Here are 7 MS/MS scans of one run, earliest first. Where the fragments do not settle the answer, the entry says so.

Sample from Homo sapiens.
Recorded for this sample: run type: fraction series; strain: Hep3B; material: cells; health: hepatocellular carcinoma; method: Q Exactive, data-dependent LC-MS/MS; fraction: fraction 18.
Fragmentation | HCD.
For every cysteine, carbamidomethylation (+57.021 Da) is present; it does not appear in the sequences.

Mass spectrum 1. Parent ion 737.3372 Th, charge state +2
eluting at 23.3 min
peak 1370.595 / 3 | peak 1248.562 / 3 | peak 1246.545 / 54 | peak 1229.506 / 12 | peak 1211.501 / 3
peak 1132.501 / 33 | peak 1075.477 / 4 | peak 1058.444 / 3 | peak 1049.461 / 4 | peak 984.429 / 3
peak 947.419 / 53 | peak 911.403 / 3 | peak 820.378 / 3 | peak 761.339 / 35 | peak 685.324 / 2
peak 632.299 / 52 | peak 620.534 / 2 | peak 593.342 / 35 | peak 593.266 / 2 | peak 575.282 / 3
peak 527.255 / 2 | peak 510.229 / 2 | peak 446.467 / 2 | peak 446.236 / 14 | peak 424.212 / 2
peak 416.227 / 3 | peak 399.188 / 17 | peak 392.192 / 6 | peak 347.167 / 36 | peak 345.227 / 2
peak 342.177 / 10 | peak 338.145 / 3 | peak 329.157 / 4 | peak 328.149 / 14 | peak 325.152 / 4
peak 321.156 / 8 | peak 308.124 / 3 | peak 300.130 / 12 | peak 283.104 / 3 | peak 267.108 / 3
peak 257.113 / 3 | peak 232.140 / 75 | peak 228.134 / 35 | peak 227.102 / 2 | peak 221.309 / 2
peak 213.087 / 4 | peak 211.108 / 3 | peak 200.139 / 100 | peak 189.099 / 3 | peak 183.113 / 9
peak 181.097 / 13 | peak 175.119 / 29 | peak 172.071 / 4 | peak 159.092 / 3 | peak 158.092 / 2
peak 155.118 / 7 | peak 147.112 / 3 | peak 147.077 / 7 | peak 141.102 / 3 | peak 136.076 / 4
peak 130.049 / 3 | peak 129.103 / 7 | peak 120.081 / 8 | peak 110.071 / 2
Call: NINGQWEGEVN(deam)GR
Conf.: very strong
Matched intensity: 74% | Neutral mass: 1472.660 Da
Explained peaks: 175.12 [y1], 232.14 [y2], 347.17 [y3], 446.24 [y4], 575.28 [y5], 632.30 [y6], 761.34 [y7], 947.42 [y8], 1075.48 [y9], 1132.50 [y10], 1246.55 [y11], 228.13 [b2], 342.18 [b3], 527.26 [b5], 158.09 [y1-NH3], 329.16 [y3-H2O], 1058.44 [y9-NH3], 1229.51 [y11-NH3], 211.11 [b2-NH3], 325.15 [b3-NH3], 510.23 [b5-NH3], 200.14 [a2], 172.07 [int NG], 300.13 [int NGQ], 159.09 [imm. W]

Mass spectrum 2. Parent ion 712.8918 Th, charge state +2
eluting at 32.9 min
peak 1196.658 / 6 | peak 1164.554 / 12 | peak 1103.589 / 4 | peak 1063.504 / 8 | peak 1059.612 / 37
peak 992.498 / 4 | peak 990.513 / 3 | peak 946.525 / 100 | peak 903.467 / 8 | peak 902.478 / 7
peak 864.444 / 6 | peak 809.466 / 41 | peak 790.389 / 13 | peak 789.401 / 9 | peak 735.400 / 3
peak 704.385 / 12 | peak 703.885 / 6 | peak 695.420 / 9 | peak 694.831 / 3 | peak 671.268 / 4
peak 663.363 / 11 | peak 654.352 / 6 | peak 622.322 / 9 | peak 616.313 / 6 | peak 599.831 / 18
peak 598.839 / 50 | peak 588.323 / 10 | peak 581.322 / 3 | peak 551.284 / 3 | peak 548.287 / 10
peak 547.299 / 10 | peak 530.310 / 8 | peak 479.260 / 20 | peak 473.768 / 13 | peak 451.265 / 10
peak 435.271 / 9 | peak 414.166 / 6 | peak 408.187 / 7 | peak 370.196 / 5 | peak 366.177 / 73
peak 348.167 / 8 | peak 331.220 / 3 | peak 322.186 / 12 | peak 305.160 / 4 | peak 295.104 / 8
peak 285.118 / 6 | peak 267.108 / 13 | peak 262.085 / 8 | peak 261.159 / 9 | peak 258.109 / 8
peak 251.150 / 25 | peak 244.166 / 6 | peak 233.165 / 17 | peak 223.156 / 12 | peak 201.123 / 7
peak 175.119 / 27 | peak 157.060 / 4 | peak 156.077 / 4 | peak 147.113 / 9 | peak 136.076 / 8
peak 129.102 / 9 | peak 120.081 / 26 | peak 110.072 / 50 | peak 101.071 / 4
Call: VEHLHNFILFR
Conf.: very strong
Matched intensity: 74% | Neutral mass: 1423.769 Da
Explained peaks: 175.12 [y1], 322.19 [y2], 435.27 [y3], 695.42 [y5], 809.47 [y6], 946.53 [y7], 473.77 [y7++], 1059.61 [y8], 530.31 [y8++], 1196.66 [y9], 598.84 [y9++], 663.36 [y10++], 366.18 [b3], 479.26 [b4], 616.31 [b5], 990.51 [b8], 1103.59 [b9], 305.16 [y2-NH3], 654.35 [y10-H2O++], 348.17 [b3-H2O], 201.12 [a2], 451.27 [a4], 588.32 [a5], 703.89 [precursor-H2O++], 704.39 [precursor-NH3++], 223.16 [int HL-CO], 233.17 [int FI-CO], 251.15 [int HL], 261.16 [int FI], 267.11 [int EH], 110.07 [imm. H], 120.08 [imm. F]

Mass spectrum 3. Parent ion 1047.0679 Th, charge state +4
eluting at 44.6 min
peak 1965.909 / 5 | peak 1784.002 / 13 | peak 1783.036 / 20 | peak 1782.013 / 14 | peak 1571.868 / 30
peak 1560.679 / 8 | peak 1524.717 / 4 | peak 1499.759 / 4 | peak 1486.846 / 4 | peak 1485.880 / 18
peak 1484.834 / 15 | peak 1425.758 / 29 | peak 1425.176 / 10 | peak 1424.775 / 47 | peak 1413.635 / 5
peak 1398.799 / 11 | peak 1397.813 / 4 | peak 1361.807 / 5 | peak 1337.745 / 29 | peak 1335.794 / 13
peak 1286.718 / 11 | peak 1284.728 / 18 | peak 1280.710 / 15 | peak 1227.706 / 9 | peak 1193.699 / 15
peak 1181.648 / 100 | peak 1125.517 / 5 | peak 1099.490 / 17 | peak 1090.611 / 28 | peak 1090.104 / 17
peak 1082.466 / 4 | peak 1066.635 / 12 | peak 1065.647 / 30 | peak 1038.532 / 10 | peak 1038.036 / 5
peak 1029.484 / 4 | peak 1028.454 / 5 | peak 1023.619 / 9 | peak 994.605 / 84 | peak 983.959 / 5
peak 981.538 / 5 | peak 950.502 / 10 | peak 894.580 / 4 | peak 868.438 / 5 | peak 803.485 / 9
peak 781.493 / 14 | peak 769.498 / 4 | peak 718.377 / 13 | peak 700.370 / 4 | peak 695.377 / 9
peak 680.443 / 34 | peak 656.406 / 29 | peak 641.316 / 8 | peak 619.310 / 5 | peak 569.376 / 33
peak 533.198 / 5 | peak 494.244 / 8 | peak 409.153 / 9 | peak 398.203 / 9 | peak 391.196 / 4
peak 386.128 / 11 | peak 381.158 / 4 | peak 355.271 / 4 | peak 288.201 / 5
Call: WHLLRRYM(ox)ASRLHSLRMGGYLFSGSQAPQLSPALLR
Conf.: weak
Runners-up: WHLLRRYMASRLHSLRM(ox)GGYLFSGSQAPQLSPALLR (weak)
Neutral mass: 4184.242 Da
Explained peaks, assuming the first: 288.20 [y2], 569.38 [y5], 656.41 [y6], 769.50 [y7], 994.61 [y9], 1065.65 [y10], 1193.70 [y11], 1280.71 [y12], 1337.75 [y13], 1424.78 [y14], 1571.87 [y15], 981.54 [y19++], 1181.65 [y22++], 1038.04 [y20-H2O++], 1038.53 [y20-NH3++], 391.20 [int GGYL], 409.15 [int MGGY]

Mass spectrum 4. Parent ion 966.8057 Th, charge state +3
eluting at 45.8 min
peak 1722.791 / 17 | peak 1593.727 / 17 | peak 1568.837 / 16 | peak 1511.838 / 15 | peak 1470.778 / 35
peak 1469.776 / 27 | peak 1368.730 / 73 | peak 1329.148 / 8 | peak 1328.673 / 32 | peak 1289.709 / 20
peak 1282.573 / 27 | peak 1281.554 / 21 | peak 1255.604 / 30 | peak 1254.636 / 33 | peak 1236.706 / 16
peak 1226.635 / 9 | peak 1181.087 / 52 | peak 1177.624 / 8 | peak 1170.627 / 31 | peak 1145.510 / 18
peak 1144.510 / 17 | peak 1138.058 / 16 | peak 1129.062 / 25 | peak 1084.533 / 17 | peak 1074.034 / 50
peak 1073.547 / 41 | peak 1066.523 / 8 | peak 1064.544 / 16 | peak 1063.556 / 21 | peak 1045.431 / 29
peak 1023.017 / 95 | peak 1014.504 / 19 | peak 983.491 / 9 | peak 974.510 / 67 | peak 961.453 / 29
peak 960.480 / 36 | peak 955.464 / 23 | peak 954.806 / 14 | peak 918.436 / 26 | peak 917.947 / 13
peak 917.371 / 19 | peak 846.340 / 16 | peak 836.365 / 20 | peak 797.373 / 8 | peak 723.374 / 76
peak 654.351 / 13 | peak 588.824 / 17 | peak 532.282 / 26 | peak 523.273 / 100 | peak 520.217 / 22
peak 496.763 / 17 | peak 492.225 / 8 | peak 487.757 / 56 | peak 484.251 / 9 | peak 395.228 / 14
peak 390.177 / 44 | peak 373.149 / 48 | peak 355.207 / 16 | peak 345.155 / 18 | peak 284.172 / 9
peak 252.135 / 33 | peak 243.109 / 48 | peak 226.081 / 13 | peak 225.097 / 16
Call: QNFFSQTPILQALQHVQASCDEAHK picked at isotope +1
Conf.: strong
Matched intensity: 43% | Neutral mass: 2897.395 Da (M+1 peak)
Explained peaks: 284.17 [y2], 355.21 [y3], 484.25 [y4], 846.34 [y7], 917.37 [y8], 1045.43 [y9], 1144.51 [y10], 1281.55 [y11], 1593.73 [y14], 797.37 [y14++], 917.95 [y16++], 1023.02 [y18++], 1073.55 [y19++], 1181.09 [y21++], 1254.64 [y22++], 243.11 [b2], 390.18 [b3], 1014.50 [y18-NH3++], 1064.54 [y19-H2O++], 1129.06 [y20-NH3++], 225.10 [b2-H2O], 226.08 [b2-NH3], 373.15 [b3-NH3], 520.22 [b4-NH3], 836.37 [b7-NH3], 1470.78 [b13-H2O], 960.48 [precursor-H2O+++], 1145.51 [y10 13C]

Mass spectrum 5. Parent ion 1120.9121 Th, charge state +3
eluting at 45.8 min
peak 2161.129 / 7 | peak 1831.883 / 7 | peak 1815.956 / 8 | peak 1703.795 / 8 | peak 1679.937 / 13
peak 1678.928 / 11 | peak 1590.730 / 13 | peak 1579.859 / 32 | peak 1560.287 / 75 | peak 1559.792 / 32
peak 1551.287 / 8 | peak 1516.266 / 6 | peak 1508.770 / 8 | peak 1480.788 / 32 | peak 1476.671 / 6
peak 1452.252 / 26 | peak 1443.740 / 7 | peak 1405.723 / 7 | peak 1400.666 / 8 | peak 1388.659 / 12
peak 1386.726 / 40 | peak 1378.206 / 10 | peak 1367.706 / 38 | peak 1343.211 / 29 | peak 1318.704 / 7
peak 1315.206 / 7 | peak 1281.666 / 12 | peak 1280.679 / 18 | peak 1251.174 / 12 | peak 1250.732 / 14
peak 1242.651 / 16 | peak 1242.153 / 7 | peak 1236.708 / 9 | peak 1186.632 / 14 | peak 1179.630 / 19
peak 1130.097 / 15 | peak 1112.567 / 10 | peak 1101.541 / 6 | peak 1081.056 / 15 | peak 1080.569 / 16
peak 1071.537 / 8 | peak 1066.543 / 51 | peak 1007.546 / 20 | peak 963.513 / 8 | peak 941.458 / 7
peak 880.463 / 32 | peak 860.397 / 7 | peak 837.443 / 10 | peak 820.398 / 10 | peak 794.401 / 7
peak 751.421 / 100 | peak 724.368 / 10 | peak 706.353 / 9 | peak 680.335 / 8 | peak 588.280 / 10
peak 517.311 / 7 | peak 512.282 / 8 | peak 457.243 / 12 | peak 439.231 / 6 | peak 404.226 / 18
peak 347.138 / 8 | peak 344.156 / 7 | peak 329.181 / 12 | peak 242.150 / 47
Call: LQSQMSGQQLVEQSHVVLSTLWEPHITQR picked at isotope +1
Conf.: strong
Matched intensity: 74% | Neutral mass: 3359.714 Da (M+1 peak)
Explained peaks: 404.23 [y3], 517.31 [y4], 751.42 [y6], 880.46 [y7], 1066.54 [y8], 1179.63 [y9], 1280.68 [y10], 1367.71 [y11], 1480.79 [y12], 1579.86 [y13], 1678.93 [y14], 1080.57 [y18++], 1130.10 [y19++], 1186.63 [y20++], 1343.21 [y23++], 1386.73 [y24++], 1452.25 [y25++], 1516.27 [y26++], 1559.79 [y27++], 242.15 [b2], 329.18 [b3], 457.24 [b4], 588.28 [b5], 860.40 [b8], 1101.54 [b10], 1242.15 [y21-NH3++], 1378.21 [y24-NH3++], 1443.74 [y25-NH3++], 1551.29 [y27-NH3++], 439.23 [b4-H2O], 344.16 [int QSQ], 347.14 [int SQM], 1242.65 [y21-NH3++ 13C], 1560.29 [y27++ 13C], 1679.94 [y14 13C]

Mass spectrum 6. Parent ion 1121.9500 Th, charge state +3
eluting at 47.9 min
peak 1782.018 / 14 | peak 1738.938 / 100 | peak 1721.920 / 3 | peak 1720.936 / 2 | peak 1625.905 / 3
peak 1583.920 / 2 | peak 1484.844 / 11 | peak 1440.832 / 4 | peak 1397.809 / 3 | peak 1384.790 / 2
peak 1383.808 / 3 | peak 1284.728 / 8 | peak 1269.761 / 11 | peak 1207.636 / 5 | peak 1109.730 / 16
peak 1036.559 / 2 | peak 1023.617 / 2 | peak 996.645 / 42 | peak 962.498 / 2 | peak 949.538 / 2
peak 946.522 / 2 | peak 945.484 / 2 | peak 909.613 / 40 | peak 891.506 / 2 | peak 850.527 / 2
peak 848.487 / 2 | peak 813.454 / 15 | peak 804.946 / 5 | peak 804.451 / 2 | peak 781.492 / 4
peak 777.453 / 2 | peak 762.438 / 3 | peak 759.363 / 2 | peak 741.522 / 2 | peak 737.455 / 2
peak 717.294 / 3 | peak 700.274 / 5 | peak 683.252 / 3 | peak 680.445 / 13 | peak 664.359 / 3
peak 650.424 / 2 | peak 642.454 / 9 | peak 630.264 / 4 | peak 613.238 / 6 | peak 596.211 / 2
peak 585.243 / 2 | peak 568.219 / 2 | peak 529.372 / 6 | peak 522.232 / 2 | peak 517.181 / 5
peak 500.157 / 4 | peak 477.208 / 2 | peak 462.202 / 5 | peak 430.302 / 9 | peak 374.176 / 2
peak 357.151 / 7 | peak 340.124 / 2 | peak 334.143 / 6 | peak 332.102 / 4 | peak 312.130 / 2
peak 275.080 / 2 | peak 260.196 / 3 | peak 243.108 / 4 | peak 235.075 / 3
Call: (ac)-GSPKGTIQVITQGTSLKNAGNCLSPAVIVGLLK
Conf.: moderate
Runners-up: GSPK(ac)GTIQVITQGTSLKNAGNCLSPAVIVGLLK (very weak)
Neutral mass: 3362.828 Da
Explained peaks, assuming the first: 260.20 [y2], 430.30 [y4], 529.37 [y5], 642.45 [y6], 741.52 [y7], 909.61 [y9], 996.65 [y10], 1109.73 [y11], 1269.76 [y12], 1383.81 [y13], 1440.83 [y14], 1625.91 [y16], 813.45 [y16++], 804.45 [y16-H2O++], 804.95 [y16-NH3++], 243.11 [int NAG], 275.08 [int NC], 332.10 [int GNC], 357.15 [int NAGN]

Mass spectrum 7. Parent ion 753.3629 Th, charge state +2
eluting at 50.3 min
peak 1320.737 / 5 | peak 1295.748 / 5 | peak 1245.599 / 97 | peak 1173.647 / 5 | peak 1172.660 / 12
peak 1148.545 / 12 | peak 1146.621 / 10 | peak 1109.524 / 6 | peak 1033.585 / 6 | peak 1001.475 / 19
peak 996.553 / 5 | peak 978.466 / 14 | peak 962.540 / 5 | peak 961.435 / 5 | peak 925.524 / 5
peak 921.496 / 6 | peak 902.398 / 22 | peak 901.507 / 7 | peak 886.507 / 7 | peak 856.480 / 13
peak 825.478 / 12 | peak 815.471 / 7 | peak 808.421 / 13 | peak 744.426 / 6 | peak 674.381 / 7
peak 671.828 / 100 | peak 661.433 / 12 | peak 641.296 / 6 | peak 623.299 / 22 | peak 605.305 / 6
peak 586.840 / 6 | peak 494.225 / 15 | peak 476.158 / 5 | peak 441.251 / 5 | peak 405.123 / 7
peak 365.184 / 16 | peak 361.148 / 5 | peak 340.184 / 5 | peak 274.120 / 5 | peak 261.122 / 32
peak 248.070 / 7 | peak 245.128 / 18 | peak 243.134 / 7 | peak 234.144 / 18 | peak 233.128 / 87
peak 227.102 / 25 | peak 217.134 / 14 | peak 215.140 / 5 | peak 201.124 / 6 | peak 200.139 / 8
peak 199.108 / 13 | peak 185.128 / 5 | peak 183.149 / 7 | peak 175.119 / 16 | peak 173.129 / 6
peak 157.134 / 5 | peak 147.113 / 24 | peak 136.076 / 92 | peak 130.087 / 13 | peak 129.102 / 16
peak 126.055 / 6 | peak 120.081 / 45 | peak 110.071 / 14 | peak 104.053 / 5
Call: YPPFVNFFEMSK
Conf.: very strong
Matched intensity: 67% | Neutral mass: 1504.711 Da
Explained peaks: 147.11 [y1], 234.14 [y2], 365.18 [y3], 494.23 [y4], 641.30 [y5], 902.40 [y7], 1001.48 [y8], 1148.55 [y9], 1245.60 [y10], 623.30 [y10++], 671.83 [y11++], 261.12 [b2], 129.10 [y1-H2O], 130.09 [y1-NH3], 233.13 [a2], 217.13 [int PF-CO], 245.13 [int PF], 441.25 [int PPFV], 605.31 [int PFVNF], 104.05 [imm. M], 120.08 [imm. F], 136.08 [imm. Y]